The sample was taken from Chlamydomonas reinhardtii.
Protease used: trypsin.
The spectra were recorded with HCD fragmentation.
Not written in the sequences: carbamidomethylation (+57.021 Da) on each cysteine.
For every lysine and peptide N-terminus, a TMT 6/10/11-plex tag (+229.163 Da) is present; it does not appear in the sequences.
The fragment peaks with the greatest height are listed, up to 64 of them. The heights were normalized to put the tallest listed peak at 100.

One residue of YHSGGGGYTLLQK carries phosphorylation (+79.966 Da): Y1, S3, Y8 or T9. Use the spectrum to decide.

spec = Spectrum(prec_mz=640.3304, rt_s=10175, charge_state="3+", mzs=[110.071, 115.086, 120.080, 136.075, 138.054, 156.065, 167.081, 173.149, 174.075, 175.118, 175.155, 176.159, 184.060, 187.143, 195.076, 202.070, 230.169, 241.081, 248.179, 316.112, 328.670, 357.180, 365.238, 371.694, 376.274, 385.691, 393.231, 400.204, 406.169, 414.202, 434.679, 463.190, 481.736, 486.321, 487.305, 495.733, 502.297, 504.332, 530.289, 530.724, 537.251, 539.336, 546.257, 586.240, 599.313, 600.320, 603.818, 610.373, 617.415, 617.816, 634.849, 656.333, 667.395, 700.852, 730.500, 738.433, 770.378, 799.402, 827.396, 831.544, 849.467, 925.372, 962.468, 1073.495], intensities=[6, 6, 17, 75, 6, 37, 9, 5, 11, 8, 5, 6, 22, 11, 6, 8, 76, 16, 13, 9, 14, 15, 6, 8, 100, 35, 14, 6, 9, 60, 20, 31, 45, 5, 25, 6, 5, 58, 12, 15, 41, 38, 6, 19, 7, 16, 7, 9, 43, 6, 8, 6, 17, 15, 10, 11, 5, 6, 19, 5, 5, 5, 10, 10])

The evidence from b1 at 393.231 and b2 at 530.289 fits S3 and not Y1. Fits S3, not Y8: b5 2+ at 406.169, b6 2+ at 434.679 and b7 2+ at 463.190. Ion evidence (b5 2+ at 406.169, b6 2+ at 434.679 and b7 2+ at 463.190) fits S3, not T9. Site: S3. Peptide: YHS[+79.9663]GGGGYTLLQK.

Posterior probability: 0.99
Ion assignments: 376.27 -> y1; 504.33 -> y2; 617.42 -> y3; 730.50 -> y4; 831.54 -> y5; 393.23 -> b1; 530.29 -> b2; 406.17 -> b5 2+; 434.68 -> b6 2+; 925.37 -> b7; 463.19 -> b7 2+; 486.32 -> y2-H2O; 487.31 -> y2-NH3; 599.31 -> b3-H3PO4; 656.33 -> b4-H3PO4; 328.67 -> b4-H3PO4 2+; 357.18 -> b5-H3PO4 2+; 770.38 -> b6-H3PO4; 385.69 -> b6-H3PO4 2+; 827.40 -> b7-H3PO4; 414.20 -> b7-H3PO4 2+; 495.73 -> b8-H3PO4 2+; 546.26 -> b9-H3PO4 2+; 586.24 -> b9-H2O 2+; 365.24 -> a1; 502.30 -> a2; 110.07 -> imm. H; 136.08 -> imm. Y; 230.17 -> intact tag